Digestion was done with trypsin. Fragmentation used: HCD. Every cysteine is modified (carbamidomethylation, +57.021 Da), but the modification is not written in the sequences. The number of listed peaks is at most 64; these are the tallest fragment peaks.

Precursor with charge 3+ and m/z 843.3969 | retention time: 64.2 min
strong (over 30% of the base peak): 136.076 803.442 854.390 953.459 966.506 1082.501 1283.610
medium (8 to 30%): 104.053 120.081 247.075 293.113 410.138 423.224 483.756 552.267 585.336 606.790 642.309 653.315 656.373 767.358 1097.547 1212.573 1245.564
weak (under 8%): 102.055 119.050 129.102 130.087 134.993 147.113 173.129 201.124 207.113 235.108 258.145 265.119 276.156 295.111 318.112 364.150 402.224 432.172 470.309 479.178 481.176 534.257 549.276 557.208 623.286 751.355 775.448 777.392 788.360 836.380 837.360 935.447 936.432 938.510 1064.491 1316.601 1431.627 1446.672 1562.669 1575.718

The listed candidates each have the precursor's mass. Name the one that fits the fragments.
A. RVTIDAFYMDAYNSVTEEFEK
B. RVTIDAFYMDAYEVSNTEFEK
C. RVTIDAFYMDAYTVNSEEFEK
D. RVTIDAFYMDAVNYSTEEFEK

RVTIDAFYMDAYEVSNTEFEK, candidate B. Matched b and y ions per candidate: 24 for A, 30 for B, 24 for C and 22 for D.

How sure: 0.99
What each peak is:
102.055: immonium E
104.053: immonium M
120.081: b2-NH3²⁺
129.102: y1-H2O
130.087: y1-NH3
136.076: immonium Y
147.113: y1
173.129: VT-CO internal
201.124: VT internal
207.113: AY-CO internal
235.108: AY internal
247.075: MD internal
258.145: y2-H2O
265.119: YE-CO internal
276.156: y2
293.113: YE internal
295.111: YM internal
318.112: MDA internal
364.150: AYE internal
402.224: b7²⁺
410.138: YMD internal
423.224: y3
432.172: SNTE internal
470.309: b4
479.178: DAYE internal
481.176: YMDA internal
483.756: b8²⁺
534.257: y4-H2O
549.276: b9²⁺
552.267: y4
557.208: FYMD internal
585.336: b5
606.790: b10²⁺
623.286: y10²⁺
642.309: b11²⁺
653.315: y5
656.373: b6
767.358: y6
775.448: a7
788.360: b13²⁺
803.442: b7
836.380: y7-H2O
837.360: y7-NH3
854.390: y7
935.447: y8-H2O
936.432: y8-NH3
938.510: a8
953.459: y8
966.506: b8
1064.491: y9-H2O
1082.501: y9
1097.547: b9
1212.573: b10
1245.564: y10
1283.610: b11
1316.601: y11
1431.627: y12
1446.672: b12
1562.669: y13
1575.718: b13